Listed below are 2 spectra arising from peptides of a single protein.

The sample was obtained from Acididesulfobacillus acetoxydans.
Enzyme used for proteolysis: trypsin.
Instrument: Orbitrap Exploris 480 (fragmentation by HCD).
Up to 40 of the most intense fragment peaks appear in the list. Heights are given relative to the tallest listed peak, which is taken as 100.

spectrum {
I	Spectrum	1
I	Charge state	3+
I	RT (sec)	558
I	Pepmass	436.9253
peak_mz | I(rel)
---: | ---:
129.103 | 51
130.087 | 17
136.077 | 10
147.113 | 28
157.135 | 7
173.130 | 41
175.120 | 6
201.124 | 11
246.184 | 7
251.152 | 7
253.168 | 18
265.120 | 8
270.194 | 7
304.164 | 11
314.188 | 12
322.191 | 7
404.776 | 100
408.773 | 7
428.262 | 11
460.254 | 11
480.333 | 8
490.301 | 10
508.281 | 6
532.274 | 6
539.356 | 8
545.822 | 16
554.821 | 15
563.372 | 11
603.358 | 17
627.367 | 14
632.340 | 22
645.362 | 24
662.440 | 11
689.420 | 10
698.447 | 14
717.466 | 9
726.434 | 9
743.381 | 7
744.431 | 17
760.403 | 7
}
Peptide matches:
  SLEYVSKNKIK (0.99)
Peak identities:
129.103 → y(1)-H2O
130.087 → y(1)-NH3
136.077 → imm(Y)
147.113 → y(1)
173.130 → a(2)
201.124 → b(2)
408.773 → y(7)²⁺
490.301 → y(8)²⁺
545.822 → y(9)-H2O²⁺
554.821 → y(9)²⁺
717.466 → y(6)

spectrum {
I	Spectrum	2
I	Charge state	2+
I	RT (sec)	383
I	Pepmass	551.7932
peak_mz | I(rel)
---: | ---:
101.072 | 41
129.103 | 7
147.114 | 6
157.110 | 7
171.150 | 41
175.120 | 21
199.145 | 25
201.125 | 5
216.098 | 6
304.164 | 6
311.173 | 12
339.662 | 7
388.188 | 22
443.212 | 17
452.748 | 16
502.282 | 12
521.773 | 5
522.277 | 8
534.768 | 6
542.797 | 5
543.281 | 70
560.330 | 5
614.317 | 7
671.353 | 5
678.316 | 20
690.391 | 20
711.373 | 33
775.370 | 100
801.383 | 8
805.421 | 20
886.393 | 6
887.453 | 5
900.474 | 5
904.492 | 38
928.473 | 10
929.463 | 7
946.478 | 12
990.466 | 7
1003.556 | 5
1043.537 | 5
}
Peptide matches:
  RQEEKWAR (0.99)
Peak identities:
101.072 → imm(Q)
157.110 → y(1)-H2O
175.120 → y(1)
542.797 → precursor-H2O²⁺
543.281 → precursor-NH3²⁺
560.330 → y(4)
671.353 → b(5)
801.383 → y(6)-NH3
900.474 → a(7)
928.473 → b(7)
929.463 → y(7)-NH3
946.478 → y(7)

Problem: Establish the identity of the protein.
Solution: succinate dehydrogenase (DEACI_2530, A0A8S0X5Q6).

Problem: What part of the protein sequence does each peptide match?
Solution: SLEYVSKNKIK (403-413), RQEEKWAR (428-435).

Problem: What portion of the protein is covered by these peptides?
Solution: Residues covered: 19; residues in the protein: 577; coverage: 3%.